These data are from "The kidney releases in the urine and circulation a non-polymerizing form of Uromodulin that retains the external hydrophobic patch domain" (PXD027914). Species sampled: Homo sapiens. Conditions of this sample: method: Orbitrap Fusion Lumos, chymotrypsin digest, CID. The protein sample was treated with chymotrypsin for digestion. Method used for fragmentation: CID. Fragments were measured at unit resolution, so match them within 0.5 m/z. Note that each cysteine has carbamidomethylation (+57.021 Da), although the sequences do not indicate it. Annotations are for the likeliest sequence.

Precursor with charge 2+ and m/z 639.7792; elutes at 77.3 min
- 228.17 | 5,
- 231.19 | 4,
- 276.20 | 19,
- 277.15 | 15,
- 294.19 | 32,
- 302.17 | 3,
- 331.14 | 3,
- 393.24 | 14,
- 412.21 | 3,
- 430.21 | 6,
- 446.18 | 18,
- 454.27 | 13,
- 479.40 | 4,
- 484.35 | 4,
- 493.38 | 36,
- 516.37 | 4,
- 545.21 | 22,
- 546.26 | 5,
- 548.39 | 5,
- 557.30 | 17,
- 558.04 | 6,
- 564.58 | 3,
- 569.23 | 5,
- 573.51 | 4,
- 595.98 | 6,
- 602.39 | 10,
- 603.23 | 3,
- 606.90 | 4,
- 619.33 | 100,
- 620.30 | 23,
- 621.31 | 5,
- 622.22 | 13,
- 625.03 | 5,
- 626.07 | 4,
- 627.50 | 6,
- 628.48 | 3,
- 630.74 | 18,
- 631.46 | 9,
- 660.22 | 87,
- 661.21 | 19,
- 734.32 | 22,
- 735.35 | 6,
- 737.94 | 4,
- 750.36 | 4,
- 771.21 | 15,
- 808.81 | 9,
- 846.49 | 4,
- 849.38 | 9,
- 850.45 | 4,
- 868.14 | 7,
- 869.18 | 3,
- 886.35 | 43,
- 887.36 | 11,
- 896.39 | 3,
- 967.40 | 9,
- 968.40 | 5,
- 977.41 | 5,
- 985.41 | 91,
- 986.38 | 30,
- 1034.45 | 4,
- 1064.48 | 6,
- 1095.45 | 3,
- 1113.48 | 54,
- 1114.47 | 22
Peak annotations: 276.20 is y2-18 | 294.19 is y2 | 302.17 is b3 | 393.24 is y3 | 412.21 is b4-18 | 430.21 is b4 | 545.21 is b5 | 546.26 is b5 isotope | 602.39 is y5-17 | 603.23 is y5-17 isotope | 619.33 is y5 | 620.30 is y5 isotope | 630.74 is parent-18^2+ | 660.22 is b6 | 661.21 is b6 isotope | 734.32 is y6 | 735.35 is y6 isotope | 849.38 is y7 | 850.45 is y7 isotope | 886.35 is b8 | 887.36 is b8 isotope | 967.40 is b9-18 | 977.41 is y8 | 985.41 is b9 | 986.38 is b9 isotope | 1064.48 is y9 | 1095.45 is b10-18 | 1113.48 is b10 | 1114.47 is b10 isotope
Interpretation: DVSQDDPEVQF (confidence 0.99)
Elemental formula: C54H79N13O23
Monoisotopic mass: 1277.5412 Da
Bond coverage: 8 of 10
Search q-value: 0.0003